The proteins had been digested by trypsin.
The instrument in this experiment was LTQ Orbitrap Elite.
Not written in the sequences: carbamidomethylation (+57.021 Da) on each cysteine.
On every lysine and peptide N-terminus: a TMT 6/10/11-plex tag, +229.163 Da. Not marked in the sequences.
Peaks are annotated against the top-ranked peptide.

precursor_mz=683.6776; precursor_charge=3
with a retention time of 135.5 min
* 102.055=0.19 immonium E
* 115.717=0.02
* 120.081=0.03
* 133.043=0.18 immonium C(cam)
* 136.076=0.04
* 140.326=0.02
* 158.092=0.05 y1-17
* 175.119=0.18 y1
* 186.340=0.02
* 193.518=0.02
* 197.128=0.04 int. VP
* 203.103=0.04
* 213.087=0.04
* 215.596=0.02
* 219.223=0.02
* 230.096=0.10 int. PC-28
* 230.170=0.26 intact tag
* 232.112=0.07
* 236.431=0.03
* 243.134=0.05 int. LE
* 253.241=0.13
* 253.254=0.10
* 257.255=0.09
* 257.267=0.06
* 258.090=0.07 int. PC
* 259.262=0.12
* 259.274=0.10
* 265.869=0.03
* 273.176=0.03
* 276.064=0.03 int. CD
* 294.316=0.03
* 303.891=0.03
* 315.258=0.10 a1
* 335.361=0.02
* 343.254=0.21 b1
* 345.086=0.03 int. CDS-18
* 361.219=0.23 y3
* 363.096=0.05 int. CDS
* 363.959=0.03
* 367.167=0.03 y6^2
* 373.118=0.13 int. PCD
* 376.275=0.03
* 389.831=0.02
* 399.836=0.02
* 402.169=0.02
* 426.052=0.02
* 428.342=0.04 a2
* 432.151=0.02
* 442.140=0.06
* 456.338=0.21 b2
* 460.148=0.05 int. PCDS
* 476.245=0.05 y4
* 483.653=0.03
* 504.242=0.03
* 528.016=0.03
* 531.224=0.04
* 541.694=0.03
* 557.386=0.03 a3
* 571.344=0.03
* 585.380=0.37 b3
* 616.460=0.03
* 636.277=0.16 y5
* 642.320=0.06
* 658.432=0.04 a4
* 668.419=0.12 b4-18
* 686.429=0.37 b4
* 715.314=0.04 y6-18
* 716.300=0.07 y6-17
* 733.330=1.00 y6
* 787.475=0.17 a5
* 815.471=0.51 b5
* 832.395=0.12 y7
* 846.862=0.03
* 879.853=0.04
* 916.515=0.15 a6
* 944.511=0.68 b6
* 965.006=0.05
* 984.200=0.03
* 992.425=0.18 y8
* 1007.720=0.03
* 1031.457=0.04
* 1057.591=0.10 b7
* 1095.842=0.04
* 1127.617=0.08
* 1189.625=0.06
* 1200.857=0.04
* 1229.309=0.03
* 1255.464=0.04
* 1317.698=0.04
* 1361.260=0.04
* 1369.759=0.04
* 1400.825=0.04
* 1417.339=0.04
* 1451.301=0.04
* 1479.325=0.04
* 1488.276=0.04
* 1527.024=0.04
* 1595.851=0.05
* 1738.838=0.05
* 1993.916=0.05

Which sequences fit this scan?
  ILETEELCVPCDSVR - 99%